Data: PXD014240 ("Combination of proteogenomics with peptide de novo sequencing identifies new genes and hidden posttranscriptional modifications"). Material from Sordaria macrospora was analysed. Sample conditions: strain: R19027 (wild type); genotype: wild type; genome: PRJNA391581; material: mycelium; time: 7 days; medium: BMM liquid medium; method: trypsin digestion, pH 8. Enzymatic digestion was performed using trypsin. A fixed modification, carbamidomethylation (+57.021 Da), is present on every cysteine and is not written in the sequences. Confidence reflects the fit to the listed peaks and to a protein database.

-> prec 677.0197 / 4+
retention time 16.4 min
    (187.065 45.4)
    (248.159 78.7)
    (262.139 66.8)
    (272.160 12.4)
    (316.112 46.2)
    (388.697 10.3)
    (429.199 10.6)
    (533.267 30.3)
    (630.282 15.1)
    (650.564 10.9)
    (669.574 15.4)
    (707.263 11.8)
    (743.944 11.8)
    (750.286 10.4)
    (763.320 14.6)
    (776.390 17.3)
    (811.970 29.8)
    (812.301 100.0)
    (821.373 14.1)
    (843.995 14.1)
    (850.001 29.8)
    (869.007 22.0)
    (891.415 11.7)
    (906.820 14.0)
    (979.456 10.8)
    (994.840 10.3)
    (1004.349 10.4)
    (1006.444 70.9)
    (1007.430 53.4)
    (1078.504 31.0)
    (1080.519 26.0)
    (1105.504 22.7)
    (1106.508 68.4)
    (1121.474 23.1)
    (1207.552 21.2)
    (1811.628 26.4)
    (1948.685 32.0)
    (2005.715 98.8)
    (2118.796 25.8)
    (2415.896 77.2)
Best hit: TGLGEELGHDDDDDDDDDKDRDDK
Match confidence: probable
Elemental formula: C104H157N31O54
Calculated mass: 2704.0492 Da
Bond coverage: 11 of 23
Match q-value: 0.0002
Neutral mass: 2704.050 Da
Fragment annotation: y2 (262.139), b3 (272.160), int(GEE) (316.112), y6(2+) (388.697), int(LGEE) (429.199), y4 (533.267), y5-H2O (630.282), y6 (776.390), y21(3+) (811.970), y7 (891.415), y17-NH3(2+) (994.840), y8 (1006.444), y9 (1121.474), y15 (1811.628), y16 (1948.685), y17 (2005.715), y18 (2118.796), y21-H2O (2415.896)